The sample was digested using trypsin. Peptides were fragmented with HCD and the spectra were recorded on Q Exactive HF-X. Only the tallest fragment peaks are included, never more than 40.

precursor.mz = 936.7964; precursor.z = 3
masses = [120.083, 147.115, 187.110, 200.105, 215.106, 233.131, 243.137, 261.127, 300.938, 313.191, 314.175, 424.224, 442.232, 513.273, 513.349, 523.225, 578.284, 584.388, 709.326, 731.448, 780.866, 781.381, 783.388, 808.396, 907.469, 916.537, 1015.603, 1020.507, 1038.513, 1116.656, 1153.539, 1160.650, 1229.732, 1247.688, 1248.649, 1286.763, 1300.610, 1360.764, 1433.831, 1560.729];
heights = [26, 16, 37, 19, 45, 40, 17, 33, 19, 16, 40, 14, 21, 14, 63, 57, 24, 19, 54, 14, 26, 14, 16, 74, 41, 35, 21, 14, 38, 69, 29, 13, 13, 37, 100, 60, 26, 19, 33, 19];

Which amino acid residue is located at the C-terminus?
K, that is, lysine.

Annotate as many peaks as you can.
m/z 147.12: y1 +K
m/z 578.28: y5
m/z 709.33: y6 +M
m/z 808.40: y7 +V
m/z 907.47: y8 +V
m/z 1153.54: y10 +DM
m/z 1300.61: y11 +F
m/z 1560.73: y13 +PY
m/z 780.87: y13 2+
m/z 215.11: b2 +DV
m/z 314.18: b3 +V
m/z 783.39: b7
m/z 1038.51: b10 +PGT
m/z 1248.65: b12 +PL
m/z 1020.51: b10-H2O
m/z 187.11: a2
m/z 233.13: internal PY-CO
m/z 261.13: internal PY
m/z 523.23: internal PYFD
m/z 120.08: immonium F

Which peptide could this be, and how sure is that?
1) DVVFANHPGTPLPYFDMVVMNDTTK (98%)
Another precursor seems to contribute: ALEQALSTQIVDNVLMK [z=2] - b4 442.23, b5 513.27, y10 1160.65, y11 1247.69, y12 1360.76